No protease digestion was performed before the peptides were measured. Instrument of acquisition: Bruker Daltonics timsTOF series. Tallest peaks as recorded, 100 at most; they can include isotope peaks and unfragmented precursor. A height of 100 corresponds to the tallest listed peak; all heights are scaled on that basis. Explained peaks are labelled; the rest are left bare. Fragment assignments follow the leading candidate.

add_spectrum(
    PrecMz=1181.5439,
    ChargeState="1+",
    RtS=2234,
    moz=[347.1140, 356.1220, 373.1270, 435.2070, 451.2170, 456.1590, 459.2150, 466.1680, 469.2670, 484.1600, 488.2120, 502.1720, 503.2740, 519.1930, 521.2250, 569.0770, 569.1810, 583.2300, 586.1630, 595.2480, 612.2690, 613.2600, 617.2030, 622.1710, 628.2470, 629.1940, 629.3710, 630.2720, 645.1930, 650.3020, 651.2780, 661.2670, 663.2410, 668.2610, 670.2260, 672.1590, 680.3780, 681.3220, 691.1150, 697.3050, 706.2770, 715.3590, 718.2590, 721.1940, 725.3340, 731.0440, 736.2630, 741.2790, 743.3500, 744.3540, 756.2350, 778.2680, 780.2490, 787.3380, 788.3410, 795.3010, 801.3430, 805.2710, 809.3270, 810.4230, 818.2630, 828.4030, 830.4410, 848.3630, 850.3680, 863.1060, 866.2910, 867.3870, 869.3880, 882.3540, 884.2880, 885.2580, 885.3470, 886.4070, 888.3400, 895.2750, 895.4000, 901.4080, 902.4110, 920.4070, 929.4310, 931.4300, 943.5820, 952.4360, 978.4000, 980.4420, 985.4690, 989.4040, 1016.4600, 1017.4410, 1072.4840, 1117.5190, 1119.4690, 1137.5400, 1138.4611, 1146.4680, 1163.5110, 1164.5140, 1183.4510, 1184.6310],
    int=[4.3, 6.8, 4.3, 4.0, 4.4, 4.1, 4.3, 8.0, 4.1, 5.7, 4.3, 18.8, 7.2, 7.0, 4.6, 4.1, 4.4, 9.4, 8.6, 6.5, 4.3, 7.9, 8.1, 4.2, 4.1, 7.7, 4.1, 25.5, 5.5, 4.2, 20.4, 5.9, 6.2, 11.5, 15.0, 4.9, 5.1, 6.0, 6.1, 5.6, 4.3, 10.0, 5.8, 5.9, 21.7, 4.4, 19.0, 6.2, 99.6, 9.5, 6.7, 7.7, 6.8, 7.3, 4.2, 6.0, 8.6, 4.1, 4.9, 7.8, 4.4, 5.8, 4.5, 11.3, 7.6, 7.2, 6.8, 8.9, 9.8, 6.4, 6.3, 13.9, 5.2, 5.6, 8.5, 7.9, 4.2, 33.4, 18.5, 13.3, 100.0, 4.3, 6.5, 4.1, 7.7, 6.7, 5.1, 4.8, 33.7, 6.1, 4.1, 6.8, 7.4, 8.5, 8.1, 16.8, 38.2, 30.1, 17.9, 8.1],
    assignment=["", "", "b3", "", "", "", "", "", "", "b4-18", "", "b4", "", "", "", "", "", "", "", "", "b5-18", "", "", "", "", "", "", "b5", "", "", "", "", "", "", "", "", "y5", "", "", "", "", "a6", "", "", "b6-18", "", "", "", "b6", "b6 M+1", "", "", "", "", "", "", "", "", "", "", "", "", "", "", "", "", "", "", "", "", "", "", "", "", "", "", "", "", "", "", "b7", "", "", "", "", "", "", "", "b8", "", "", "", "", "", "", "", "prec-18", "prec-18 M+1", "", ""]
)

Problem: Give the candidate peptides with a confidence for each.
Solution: EENEKLWSF
Conf.: 99%

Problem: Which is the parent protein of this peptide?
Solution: Cytokine receptor-like factor 3 (CRLF3, Q8IUI8), residues 123 to 131.